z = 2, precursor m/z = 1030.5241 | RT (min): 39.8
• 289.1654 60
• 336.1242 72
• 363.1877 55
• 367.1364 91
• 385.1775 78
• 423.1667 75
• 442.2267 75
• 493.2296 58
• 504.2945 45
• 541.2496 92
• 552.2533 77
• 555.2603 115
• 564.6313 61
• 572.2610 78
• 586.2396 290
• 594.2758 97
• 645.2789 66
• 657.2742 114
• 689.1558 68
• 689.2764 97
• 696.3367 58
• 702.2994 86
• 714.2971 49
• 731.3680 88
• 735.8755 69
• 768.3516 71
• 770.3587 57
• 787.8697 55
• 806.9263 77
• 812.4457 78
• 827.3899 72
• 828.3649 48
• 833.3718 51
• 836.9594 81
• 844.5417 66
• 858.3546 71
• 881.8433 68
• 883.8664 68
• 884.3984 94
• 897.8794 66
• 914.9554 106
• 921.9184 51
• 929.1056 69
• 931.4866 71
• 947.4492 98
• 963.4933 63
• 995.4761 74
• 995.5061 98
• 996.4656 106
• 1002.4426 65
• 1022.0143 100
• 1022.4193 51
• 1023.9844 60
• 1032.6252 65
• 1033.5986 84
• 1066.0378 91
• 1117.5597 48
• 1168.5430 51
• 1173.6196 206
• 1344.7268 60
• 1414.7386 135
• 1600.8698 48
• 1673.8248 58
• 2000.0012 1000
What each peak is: none
Match: unknown
Measured neutral mass: 2059.034 Da

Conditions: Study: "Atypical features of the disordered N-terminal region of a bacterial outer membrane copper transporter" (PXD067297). Sample: Caulobacter vibrioides NA1000. The sample: strain: NA1000; medium: PYE. The protein sample was treated with trypsin for digestion. The data come from timsTOF Pro.